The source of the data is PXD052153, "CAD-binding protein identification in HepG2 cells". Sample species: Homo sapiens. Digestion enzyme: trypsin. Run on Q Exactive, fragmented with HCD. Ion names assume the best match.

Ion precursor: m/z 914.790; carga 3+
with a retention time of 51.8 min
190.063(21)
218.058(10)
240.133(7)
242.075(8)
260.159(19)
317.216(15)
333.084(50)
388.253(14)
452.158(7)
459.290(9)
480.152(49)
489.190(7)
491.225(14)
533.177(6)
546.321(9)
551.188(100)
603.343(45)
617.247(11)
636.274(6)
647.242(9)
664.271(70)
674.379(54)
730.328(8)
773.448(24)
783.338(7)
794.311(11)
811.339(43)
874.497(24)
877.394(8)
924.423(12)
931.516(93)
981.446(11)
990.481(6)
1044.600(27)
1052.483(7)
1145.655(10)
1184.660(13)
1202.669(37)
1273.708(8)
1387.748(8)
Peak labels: 317.216 = y_3, 388.253 = y_4, 459.290 = y_5, 546.321 = y_6, 603.343 = y_7, 674.379 = y_8, 773.448 = y_9, 874.497 = y_10, 931.516 = y_11, 1044.600 = y_12, 1145.655 = y_13, 1202.669 = y_14, 1273.708 = y_15, 1387.748 = y_16, 218.058 = b_1, 333.084 = b_2, 480.152 = b_3, 551.188 = b_4, 664.271 = b_5, 811.339 = b_6, 924.423 = b_7, 981.446 = b_8, 1052.483 = b_9, 1184.660 = y_14-H2O, 533.177 = b_4-H2O, 190.063 = a_1, 452.158 = a_3, 636.274 = a_5
Possible sequences: {"(cam)-C(cam)DFALFLGASSENAGTLGTVAGSAAGLK": "90%"}
Mods: carbamidomethylation on the N-terminus and carbamidomethylation on C1
Intensity explained: 87%
Bonds covered: 23 of 27
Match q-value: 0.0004
Neutral mass: 2741.348 Da
Residues the ladder does not order: S10-E12, G26-K28